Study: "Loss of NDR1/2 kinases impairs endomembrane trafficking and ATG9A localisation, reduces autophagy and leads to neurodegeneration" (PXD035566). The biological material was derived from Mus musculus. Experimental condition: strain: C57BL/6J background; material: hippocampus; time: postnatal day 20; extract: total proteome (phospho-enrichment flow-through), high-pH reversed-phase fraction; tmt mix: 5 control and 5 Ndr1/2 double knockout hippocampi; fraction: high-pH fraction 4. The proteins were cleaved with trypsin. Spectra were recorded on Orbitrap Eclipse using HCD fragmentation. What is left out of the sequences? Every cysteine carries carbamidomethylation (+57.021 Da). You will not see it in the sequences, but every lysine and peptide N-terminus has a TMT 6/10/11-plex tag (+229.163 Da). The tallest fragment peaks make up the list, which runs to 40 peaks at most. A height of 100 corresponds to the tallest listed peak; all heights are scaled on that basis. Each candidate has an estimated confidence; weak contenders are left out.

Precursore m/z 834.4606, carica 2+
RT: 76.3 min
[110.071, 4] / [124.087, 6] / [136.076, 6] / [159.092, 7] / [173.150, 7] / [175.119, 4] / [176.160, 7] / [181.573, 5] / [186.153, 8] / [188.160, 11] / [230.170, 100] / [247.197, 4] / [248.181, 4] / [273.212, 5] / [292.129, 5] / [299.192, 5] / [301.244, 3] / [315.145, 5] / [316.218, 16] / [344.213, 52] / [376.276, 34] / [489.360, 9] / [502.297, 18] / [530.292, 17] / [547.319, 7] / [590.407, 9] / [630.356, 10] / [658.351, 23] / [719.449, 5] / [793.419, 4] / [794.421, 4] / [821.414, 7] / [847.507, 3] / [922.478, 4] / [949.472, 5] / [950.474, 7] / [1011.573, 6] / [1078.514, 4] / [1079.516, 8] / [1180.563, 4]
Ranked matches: {"NWQYQETIK": "99%"}
Bonds covered: 8 of 8; Taxon: Mus musculus
What each peak is: {"intact tag": 230.170, "b1": 344.213, "y1": 376.276, "b3": 658.351, "a2": 502.297, "b2": 530.292, "a1": 316.218, "a3": 630.356, "y3": 590.407, "y2": 489.360, "b4": 821.414, "imm W": 159.092, "imm Y": 136.076, "int(WQ)": 315.145, "b5": 949.472, "int(QY)": 292.129, "y4": 719.449, "a4": 793.419, "b6": 1078.514, "y5": 847.507}